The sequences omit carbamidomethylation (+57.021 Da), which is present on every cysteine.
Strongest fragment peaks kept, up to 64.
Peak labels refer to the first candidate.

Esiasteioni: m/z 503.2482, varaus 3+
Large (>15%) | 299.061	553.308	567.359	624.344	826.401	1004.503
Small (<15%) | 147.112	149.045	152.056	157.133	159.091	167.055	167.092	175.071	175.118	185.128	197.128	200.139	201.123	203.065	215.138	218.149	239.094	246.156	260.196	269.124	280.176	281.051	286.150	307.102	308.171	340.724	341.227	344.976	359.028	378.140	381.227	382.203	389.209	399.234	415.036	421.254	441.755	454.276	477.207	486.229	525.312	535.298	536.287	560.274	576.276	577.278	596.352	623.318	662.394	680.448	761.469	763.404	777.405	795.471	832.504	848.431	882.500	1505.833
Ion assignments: {"147.11": "y1", "218.15": "y2", "577.28": "y5", "848.43": "y8", "185.13": "b2", "200.14": "y2-H2O", "201.12": "y2-NH3", "157.13": "a2"}
Top candidate: ALESMQASLETEAK
P(correct): 0.90
Lower-ranked matches: none found
Mods: none
Molecular formula: C62H106N16O25S
Precursor error: -0.5 ppm
Protein's organism: Caenorhabditis elegans
Measured neutral mass: 1506.723 Da
Order taken from the database: A1-L2, E3-Q6, A7-L9, E10-E12

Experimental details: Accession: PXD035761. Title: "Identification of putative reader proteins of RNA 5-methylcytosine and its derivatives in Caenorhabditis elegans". The sample was taken from Caenorhabditis elegans. The proteins underwent trypsin digestion. The experiment used Q Exactive as its mass spectrometer. Charge deconvolution was applied to those fragments whose charge was readable.